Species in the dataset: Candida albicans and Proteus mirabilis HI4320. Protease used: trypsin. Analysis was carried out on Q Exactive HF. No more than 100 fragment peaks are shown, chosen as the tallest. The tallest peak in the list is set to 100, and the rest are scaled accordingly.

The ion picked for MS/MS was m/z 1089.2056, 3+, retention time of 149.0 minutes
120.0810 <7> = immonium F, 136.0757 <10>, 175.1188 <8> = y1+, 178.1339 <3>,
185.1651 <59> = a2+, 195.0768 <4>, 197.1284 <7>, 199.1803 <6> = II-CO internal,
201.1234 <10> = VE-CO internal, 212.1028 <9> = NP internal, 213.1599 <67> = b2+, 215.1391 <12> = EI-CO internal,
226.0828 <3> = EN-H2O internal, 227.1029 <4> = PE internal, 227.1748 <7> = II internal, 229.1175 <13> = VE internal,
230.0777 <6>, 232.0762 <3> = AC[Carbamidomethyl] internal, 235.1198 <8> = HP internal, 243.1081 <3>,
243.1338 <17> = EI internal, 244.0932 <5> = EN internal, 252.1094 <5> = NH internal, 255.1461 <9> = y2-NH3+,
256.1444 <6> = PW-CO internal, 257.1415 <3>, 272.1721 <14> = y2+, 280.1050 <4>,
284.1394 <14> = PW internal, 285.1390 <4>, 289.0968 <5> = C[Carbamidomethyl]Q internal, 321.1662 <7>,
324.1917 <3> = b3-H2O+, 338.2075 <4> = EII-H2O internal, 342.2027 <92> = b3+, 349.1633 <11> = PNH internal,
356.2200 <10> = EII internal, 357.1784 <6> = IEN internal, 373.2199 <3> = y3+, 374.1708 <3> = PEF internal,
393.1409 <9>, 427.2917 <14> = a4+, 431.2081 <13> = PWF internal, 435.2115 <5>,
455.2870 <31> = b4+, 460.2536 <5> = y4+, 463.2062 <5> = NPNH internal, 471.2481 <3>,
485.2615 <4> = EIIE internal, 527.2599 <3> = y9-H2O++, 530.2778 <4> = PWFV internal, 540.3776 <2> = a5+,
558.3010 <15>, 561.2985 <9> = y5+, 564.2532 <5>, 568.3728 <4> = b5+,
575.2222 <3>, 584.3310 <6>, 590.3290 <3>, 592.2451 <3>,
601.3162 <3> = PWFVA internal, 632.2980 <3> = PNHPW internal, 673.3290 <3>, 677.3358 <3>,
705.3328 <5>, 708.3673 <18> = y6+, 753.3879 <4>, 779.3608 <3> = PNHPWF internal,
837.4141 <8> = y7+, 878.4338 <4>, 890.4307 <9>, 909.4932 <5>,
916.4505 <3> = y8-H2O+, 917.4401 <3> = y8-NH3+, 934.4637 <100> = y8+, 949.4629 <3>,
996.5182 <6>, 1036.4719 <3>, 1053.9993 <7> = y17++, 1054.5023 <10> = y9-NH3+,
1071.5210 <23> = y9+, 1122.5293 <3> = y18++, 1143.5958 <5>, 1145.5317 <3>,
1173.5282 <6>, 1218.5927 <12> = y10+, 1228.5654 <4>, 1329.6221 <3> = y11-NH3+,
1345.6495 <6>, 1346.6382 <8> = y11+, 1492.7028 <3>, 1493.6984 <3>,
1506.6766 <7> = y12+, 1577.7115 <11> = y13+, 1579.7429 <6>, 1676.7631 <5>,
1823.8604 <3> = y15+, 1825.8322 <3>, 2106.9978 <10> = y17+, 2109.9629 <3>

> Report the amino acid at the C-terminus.
Arginine, R.

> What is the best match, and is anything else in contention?
LVEIIENPNHPWFVAC[Carbamidomethyl]QFHPEFTSTPR (99%)

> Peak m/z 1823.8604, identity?
The peak at m/z 1823.8604 is y15+: the last 15 residues (FVACQFHPEFTSTPR), charge 1+.